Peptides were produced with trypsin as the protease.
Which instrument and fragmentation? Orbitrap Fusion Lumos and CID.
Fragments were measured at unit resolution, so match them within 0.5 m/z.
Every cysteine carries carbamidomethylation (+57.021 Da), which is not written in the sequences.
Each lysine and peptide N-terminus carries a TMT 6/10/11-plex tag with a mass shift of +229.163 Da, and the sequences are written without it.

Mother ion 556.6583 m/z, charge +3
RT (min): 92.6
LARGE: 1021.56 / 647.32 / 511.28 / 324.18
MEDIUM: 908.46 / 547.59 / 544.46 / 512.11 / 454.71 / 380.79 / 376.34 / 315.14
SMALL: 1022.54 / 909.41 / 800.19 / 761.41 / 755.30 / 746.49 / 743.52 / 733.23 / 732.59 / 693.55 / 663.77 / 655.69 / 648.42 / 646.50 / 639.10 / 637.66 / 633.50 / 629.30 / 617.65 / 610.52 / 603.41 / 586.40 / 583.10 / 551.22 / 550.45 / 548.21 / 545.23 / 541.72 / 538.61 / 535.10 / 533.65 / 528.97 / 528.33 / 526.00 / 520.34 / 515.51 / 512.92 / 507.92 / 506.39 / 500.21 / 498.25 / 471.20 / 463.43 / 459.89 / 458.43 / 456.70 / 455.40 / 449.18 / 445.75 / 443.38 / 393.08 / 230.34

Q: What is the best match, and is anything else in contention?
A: LTDTTFLPSSK
Assignment confidence: 99%
Other contenders: none close

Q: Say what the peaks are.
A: a1 at 315.14, y4++ at 324.18, y1 at 376.34, y5++ at 380.79, b6++ or y6++ at 454.71, y2 at 463.43, b7++ at 511.28, y3 at 550.45, y4 at 647.32, y4 13C at 648.42, b5 at 761.41, b6 at 908.46, b6 13C at 909.41, b7 at 1021.56, b7 13C at 1022.54

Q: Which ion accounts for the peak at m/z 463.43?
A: The peak at m/z 463.43 comes from y2, that is, the last 2 residues (SK), charge 1+.

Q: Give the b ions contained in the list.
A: b5, b6 and b7.

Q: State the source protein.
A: WD repeat and coiled-coil-containing protein (WDCP, Q9H6R7), residues 408 to 418.

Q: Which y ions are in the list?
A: y1, y2, y3, y4 and y5.